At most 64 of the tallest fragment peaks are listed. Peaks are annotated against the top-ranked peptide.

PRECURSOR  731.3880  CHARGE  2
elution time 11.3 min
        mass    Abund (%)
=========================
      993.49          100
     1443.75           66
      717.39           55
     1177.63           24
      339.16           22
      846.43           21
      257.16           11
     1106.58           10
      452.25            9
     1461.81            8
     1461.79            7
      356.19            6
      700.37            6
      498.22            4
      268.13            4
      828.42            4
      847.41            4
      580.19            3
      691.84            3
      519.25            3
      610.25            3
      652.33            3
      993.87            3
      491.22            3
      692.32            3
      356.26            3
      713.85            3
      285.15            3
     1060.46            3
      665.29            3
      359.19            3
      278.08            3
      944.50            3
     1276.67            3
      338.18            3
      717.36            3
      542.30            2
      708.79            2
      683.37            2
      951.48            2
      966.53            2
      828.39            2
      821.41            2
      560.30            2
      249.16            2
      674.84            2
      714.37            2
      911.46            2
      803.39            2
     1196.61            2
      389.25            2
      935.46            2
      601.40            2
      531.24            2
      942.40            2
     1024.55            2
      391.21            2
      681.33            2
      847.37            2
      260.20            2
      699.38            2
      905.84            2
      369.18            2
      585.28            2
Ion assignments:
m/z 389.25: y3 +TLR
m/z 717.39: y7
m/z 359.19: y7++
m/z 846.43: y8 +E
m/z 993.49: y9 +F
m/z 1106.58: y10 +I
m/z 1177.63: y11 +A
m/z 1276.67: y12 +V
m/z 285.15: b2 +(+57.02)-QV
m/z 356.19: b3 +A
m/z 699.38: y7-H2O
m/z 700.37: y7-NH3
m/z 828.42: y8-H2O
m/z 268.13: b2-NH3
m/z 338.18: b3-H2O
m/z 339.16: b3-NH3
m/z 452.25: b4-NH3
m/z 911.46: b8-H2O
m/z 257.16: a2
Rank 1: (+57.02)-QVAIFEPSGSTLR (prob. 70%); or anything else (prob. 30%)

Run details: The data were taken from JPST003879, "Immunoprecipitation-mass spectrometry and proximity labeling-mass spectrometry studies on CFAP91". Species of origin: Mus musculus. Recorded for this sample: method: nanoLC-MS/MS, timsTOF Pro. The proteins were cleaved with trypsin.